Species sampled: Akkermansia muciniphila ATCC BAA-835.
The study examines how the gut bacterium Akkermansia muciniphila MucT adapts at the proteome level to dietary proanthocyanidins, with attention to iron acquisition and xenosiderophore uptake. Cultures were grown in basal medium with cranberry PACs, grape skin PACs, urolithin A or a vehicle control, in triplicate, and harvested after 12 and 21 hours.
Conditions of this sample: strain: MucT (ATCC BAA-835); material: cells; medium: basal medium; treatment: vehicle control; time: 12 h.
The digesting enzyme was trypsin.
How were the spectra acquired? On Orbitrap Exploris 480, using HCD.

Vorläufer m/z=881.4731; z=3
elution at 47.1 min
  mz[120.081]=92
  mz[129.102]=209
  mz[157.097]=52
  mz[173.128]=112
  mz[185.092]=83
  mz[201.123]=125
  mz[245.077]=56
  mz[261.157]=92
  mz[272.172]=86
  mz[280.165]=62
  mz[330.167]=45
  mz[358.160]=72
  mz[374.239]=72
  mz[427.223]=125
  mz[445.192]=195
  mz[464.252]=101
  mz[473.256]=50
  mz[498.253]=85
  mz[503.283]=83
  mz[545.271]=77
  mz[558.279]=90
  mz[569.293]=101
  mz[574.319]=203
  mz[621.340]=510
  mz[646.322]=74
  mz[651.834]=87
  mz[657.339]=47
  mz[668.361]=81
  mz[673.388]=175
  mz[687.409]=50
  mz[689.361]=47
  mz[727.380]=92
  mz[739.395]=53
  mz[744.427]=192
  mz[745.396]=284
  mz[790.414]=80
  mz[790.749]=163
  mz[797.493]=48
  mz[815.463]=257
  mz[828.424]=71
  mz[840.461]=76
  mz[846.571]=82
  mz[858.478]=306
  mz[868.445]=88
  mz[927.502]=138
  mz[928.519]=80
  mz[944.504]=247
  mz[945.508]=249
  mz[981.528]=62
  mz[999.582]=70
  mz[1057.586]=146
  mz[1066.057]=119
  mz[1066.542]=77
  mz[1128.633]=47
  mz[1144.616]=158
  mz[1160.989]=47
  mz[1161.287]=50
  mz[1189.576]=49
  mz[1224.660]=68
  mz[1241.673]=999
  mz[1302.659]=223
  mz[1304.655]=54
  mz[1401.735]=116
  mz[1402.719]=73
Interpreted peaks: y12 at 1241.67, y12++ at 621.34, b8 at 858.48, b7 at 745.40, y8 at 815.46, b9 at 945.51, y9 at 944.50, b12 at 1302.66, y1-H2O at 129.10, y5 at 574.32, int. SIED at 445.19, y7 at 744.43, y6 at 673.39, y11 at 1144.62, y10 at 1057.59, b9-H2O at 927.50, int. TV at 201.12, b13 at 1401.74, int. TV-CO at 173.13, b9-H2O++ at 464.25, int. PSLEAA at 569.29, b7-H2O at 727.38, y2 at 261.16, b12++ at 651.83, int. PSLEA at 498.25, int. PS at 185.09, y4 at 503.28, b5 at 545.27, b8-H2O at 840.46, b6 at 646.32, int. IED at 358.16, y3 at 374.24, y12-NH3 at 1224.66, int. ED at 245.08, int. PS-CO at 157.10, b9++ at 473.26, int. SIE at 330.17
Proposed sequence: ICKEATVISIEDVPSLEAAVAELNK
Probability: 0.99
Elemental formula: C115H196N28O40S
Precursor mass error: +3.4 ppm
Bonds covered: 17 of 24
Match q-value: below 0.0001
Measured neutral mass: 2641.397 Da
Order taken from the database: I1-A5, I10-D12, N24-K25